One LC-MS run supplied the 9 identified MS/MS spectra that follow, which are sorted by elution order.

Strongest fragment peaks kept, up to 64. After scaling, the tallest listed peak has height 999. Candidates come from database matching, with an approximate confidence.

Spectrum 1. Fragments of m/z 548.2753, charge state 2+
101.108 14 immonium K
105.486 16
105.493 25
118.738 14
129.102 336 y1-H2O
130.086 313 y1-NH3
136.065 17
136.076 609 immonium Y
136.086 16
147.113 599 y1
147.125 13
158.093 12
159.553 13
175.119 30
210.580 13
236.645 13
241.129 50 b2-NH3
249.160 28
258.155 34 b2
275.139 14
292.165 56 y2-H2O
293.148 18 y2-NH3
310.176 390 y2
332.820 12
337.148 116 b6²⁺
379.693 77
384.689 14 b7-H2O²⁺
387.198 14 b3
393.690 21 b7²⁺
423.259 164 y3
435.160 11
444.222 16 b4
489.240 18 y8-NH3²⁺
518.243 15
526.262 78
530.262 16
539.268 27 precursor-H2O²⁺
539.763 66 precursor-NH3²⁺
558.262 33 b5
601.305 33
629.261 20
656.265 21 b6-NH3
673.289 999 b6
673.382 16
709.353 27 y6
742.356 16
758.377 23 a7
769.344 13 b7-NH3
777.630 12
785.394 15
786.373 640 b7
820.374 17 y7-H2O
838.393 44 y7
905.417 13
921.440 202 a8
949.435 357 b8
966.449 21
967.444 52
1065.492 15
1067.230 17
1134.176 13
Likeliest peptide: TREGNDLYK
Est. probability: 99%
Precursor mass error: +0.4 ppm
Intensity explained: 89%
Cleavages seen: 7 of 8
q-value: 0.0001
Protein match: ATP synthase subunit beta (AXG93_1502s1050, A0A176WFE7)

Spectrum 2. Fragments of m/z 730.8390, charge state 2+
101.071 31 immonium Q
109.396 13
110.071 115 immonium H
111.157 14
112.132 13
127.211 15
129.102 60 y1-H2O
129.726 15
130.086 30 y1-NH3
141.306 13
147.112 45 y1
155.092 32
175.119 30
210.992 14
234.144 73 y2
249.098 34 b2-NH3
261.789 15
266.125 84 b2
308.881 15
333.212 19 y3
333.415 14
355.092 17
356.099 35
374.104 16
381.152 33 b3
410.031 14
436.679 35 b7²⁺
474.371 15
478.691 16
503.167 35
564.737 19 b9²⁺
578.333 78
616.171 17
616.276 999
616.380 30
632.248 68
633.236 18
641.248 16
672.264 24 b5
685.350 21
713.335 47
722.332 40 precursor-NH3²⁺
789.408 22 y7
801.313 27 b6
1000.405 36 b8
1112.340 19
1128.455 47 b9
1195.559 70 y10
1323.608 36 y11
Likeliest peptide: HQDQYEAQQVSK
Est. probability: 99%
Precursor mass error: -3.9 ppm
Intensity explained: 35%
Cleavages seen: 10 of 11
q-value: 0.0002
Protein match: PCI domain-containing protein (AXG93_4510s1190, A0A176WFD2)

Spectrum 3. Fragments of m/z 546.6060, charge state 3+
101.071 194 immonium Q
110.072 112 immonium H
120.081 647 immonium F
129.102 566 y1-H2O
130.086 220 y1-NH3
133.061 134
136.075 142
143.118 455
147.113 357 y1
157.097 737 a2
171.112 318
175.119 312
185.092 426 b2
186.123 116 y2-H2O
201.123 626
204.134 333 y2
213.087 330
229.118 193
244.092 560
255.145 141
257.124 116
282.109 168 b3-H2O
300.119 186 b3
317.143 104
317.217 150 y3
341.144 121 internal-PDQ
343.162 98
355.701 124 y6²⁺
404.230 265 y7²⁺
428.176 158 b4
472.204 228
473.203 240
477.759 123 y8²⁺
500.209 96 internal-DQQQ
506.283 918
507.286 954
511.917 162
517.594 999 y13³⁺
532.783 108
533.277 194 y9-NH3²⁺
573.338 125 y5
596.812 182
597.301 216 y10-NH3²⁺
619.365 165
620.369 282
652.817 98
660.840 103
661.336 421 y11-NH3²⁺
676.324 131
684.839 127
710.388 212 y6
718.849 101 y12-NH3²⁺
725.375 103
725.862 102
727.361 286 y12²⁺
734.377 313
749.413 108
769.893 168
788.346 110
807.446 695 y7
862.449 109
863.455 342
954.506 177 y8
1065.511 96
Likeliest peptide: SPDQQQFPHQQLGK
Est. probability: 99%
Precursor mass error: +0.2 ppm
Intensity explained: 50%
Cleavages seen: 11 of 13
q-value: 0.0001
Protein match: PCI domain-containing protein (AXG93_4510s1190, A0A176WFD2)
Probable co-eluting peptide: DINELPPHR [z=2] - 175.119 is y1; 229.118 is b2; 343.162 is b3; 472.204 is b4; 506.283 is y4; 619.365 is y5; 862.449 is y7

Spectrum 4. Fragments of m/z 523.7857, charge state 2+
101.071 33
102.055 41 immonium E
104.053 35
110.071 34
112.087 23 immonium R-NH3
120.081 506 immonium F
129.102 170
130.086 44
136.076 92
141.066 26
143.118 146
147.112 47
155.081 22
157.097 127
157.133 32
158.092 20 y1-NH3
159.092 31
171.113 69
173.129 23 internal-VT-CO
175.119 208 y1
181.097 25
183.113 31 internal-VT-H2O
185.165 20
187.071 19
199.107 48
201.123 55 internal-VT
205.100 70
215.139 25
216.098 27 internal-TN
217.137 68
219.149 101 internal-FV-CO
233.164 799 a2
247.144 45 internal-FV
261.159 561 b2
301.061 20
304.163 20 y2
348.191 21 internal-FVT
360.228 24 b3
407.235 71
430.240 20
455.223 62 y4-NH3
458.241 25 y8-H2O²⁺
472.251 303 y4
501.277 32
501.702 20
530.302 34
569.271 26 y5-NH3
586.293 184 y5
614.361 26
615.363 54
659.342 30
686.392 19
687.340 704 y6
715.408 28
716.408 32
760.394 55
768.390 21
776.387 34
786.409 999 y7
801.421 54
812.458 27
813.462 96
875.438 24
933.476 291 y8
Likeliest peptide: IFVTNPAER
Est. probability: 99%
Precursor mass error: +1.1 ppm
Intensity explained: 73%
Cleavages seen: 7 of 8
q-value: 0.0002
Protein match: non-specific serine/threonine protein kinase (Mp_4g11110, A0AAF6B8P6)

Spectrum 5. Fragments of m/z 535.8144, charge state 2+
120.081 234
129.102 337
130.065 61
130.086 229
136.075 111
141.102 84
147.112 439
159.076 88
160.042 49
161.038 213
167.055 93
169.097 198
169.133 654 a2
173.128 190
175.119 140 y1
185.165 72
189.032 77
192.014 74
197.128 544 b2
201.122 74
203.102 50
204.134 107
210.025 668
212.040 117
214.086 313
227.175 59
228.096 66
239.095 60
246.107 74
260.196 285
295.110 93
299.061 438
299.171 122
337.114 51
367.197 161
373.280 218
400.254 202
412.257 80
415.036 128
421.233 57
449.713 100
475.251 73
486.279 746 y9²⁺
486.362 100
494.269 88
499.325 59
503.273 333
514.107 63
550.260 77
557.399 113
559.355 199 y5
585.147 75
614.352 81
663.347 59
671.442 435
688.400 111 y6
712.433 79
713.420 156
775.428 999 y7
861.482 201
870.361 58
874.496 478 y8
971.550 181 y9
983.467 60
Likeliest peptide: VPVSEGITLR
Est. probability: 99%
Precursor mass error: +1.0 ppm
Intensity explained: 33%
Cleavages seen: 6 of 9
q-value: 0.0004
Protein match: BZIP domain-containing protein (AXG93_2964s1070, A0A176VIX9)

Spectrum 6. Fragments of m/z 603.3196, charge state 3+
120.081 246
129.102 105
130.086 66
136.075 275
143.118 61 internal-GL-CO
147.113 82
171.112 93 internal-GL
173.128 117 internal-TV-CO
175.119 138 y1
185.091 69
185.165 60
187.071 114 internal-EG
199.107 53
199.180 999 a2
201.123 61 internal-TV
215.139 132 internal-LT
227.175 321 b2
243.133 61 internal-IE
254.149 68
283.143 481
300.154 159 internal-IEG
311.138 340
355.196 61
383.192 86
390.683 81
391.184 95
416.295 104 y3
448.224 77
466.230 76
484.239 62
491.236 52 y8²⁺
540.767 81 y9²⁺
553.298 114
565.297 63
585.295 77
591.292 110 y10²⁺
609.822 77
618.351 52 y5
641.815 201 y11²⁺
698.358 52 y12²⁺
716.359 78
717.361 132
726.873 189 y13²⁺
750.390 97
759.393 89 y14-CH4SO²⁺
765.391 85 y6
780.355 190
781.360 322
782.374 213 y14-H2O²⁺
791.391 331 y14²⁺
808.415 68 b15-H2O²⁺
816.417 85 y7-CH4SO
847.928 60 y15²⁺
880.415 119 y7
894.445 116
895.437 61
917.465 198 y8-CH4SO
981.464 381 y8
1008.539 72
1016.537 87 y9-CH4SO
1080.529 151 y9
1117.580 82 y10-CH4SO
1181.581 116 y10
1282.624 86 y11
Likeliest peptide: IIEGLTTVTDM(ox)SDKLR
Est. probability: 99%
Precursor mass error: -1.5 ppm
Intensity explained: 58%
Cleavages seen: 13 of 15
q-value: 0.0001
Protein match: Uncharacterized protein (MARPO_0112s0050, A0A2R6WC40)

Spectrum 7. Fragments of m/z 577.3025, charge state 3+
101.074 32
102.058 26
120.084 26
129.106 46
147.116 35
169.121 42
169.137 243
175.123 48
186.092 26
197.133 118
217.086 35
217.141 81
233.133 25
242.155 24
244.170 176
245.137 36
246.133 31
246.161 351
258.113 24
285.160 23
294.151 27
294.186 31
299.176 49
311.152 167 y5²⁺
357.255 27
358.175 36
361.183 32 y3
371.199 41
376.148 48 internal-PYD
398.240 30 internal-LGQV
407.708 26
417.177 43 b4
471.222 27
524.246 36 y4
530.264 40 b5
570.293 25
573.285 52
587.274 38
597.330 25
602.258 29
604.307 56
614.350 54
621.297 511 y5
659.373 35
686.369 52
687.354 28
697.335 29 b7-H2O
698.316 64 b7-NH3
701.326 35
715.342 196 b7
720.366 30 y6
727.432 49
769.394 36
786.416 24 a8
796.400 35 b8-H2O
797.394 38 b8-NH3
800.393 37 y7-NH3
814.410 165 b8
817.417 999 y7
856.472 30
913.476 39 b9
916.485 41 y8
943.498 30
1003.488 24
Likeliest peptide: LMGDLGQVVPVPYDAR
Est. probability: 99%
Precursor mass error: -0.7 ppm
Intensity explained: 53%
Cleavages seen: 9 of 15
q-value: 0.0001
Protein match: NAD-dependent epimerase/dehydratase domain-containing protein (AXG93_392s1180, A0A176WRN6)

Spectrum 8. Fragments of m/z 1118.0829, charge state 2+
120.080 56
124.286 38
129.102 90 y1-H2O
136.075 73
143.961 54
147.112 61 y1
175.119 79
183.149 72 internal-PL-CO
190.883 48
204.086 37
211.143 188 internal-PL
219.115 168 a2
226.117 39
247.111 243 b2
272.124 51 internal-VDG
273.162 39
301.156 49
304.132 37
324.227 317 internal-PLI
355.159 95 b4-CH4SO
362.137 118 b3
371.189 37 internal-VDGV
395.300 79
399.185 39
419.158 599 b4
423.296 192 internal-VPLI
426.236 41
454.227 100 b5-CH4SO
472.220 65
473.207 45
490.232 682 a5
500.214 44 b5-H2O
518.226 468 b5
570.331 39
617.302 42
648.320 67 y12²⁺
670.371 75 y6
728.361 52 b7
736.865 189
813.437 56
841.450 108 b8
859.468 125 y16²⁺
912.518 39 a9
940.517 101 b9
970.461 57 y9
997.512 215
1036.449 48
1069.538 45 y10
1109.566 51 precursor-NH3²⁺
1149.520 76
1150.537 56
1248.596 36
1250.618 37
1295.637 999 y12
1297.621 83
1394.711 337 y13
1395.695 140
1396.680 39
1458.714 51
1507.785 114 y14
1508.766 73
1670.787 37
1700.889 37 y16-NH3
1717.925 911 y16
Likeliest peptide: M(ox)VDGVPLIVPEVNADAMAHIK
Est. probability: 99%
Precursor mass error: +3.3 ppm
Intensity explained: 77%
Cleavages seen: 11 of 20
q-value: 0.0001

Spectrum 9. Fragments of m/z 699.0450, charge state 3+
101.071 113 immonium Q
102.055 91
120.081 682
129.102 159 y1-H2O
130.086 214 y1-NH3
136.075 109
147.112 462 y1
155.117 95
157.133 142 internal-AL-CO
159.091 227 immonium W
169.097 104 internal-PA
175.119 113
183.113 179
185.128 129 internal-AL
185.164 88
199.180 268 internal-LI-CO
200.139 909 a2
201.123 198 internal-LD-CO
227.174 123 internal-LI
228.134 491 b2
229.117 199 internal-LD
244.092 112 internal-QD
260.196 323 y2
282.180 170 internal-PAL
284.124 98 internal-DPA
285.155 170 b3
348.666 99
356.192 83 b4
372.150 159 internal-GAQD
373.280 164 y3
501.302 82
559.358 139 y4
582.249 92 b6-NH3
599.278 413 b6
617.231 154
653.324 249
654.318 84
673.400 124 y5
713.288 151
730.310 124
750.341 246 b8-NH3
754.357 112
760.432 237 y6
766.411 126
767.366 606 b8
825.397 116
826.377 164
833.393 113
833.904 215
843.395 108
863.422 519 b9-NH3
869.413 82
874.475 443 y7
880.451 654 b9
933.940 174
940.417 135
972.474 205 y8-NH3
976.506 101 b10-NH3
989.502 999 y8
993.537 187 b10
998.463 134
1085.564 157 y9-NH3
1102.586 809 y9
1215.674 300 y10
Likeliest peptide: NLGAQDPALILDNSNWILK
Est. probability: 99%
Precursor mass error: +1.1 ppm
Intensity explained: 75%
Cleavages seen: 15 of 18
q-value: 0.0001

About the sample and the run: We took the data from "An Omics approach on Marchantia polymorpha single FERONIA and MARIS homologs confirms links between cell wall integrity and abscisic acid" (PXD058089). The analysed material came from Marchantia polymorpha. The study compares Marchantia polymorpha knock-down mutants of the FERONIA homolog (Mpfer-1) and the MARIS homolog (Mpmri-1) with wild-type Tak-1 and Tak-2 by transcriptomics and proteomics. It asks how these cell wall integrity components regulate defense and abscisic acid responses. Sample conditions: run type: fraction series; material: thallus with rhizoids; pooled conditions: Tak-1, Tak-2, Mpfer-1, Mpmri-1; extract: strong cation exchange fractionation; fraction: SCX fraction 7. Digested with trypsin. Which instrument and fragmentation? Q Exactive Plus and HCD.